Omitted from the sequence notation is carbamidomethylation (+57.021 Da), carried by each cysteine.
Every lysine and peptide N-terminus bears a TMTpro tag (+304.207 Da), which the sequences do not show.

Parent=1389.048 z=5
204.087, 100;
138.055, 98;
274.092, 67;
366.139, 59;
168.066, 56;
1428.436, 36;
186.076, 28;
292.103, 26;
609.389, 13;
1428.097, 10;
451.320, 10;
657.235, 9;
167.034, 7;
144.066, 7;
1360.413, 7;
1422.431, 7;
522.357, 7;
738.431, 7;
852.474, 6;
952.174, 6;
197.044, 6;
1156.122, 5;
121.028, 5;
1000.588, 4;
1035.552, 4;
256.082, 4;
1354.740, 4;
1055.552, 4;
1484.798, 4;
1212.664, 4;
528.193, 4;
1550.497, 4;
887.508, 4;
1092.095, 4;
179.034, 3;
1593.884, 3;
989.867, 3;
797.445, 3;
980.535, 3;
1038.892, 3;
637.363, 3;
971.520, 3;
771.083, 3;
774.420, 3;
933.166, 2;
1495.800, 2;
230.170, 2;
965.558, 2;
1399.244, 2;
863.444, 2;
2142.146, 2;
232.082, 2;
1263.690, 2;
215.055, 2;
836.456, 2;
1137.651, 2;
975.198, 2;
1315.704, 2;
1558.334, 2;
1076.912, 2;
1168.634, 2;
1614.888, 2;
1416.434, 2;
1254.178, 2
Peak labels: 451.32 = y1 +K, 522.36 = y2 +A, 609.39 = y3 +S, 738.43 = y4 +E, 852.47 = y5 +N, 965.56 = y6 +I, 637.36 = b3 +GFQ, 774.42 = b4 +H, 887.51 = b5 +L, 1000.59 = b6 +L, 1137.65 = b7 +H, 1593.88 = b11, 797.45 = b11 2+, 971.52 = b14 2+ +PNH, 1035.55 = b15 2+ +Q, 1092.10 = b16 2+ +L, 1156.12 = b17 2+ +Q, 771.08 = b17 3+, 1212.66 = b18 2+ +L, 1399.24 = b22 2+, 933.17 = b22 3+, 952.17 = b23 3+ +G, 989.87 = b24 3+ +L, 1038.89 = b25 3+ +F, 1254.18 = b19-H2O 2+, 138.06 = ox HexNAc fragment, 144.07 = ox HexNAc fragment, 168.07 = ox HexNAc-2H2O, 186.08 = ox HexNAc-H2O, 204.09 = ox HexNAc, 274.09 = ox NeuAc-H2O, 292.10 = ox NeuAc, 366.14 = ox HexHexNAc, 528.19 = ox Hex2HexNAc, 657.24 = ox HexHexNAcNeuAc, 1360.41 = Y0 3+, 1428.10 = Y1 3+, 1495.80 = Y2 3+, 1428.44 = Y1 3+ iso1
Suggested sequence: GFQHLLHTLNQPNHQLQLTTGNGLFIN[Glycan:HexNAc5Hex6NeuAc3]ESAK via the M+1 peak
Reliability: 0.90
Chemical formula: C279[13C]14H466N56[15N]4O131
Calculated mass: 6939.1998 Da
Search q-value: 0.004
Protein: Alpha-1-antiproteinase (SERPINA1, P34955)
Residues: 117-147

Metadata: Source organism: Homo sapiens. The sample: strain: HEC-50B; material: cells; time: 12 days culture; extract: phosphopeptides (Fe-NTA enrichment); mixed conditions: wild type and MAPK14 knockout, 2D monolayer and 3D spheroid; fraction: 2. The sample was digested using trypsin. Instrument: Orbitrap Exploris 480; fragmentation: HCD.